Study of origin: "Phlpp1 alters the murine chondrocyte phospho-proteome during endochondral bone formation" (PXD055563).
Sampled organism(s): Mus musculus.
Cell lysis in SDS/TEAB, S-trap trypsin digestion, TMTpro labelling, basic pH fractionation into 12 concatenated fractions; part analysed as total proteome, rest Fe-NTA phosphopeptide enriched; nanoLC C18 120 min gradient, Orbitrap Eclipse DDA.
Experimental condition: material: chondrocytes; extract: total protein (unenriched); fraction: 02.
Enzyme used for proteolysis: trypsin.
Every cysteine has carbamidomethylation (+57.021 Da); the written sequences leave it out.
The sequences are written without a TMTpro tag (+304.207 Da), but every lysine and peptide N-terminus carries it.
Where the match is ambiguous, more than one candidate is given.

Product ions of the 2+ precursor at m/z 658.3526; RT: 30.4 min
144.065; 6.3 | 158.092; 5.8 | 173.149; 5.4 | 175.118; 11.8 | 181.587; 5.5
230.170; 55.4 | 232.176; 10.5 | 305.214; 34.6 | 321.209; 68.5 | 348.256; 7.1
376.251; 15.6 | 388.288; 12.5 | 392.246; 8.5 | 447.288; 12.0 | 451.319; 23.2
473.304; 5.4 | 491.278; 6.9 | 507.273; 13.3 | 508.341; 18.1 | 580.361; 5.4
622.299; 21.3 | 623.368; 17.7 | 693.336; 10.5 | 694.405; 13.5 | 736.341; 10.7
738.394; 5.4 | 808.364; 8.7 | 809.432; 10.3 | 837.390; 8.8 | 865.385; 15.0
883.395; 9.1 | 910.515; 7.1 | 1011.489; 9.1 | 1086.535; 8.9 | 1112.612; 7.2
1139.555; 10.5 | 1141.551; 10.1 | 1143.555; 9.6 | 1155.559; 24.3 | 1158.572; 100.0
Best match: GESN[Deamidated]DGK
Confidence: fairly high
Runners-up: SEGDGDK, very low
Mods: deamidation on N4; Formula: C42[13C]14H92N10[15N]4O21; Error: -0.5 ppm; Share of listed intensity explained: 23%; Bond coverage: 5 of 6; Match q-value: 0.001; Protein: Tyrosine-protein phosphatase non-receptor type 11 (Ptpn11, P35235); Organism: Mus musculus; Residues whose order the peaks leave open: G1-E2
Ion assignments (top candidate): 305.21: tag ion, 451.32: y1, 491.28: b2, 508.34: y2, 623.37: y3, 693.34: b4, 738.39: y4, 808.36: b5, 837.39: a6, 865.39: b6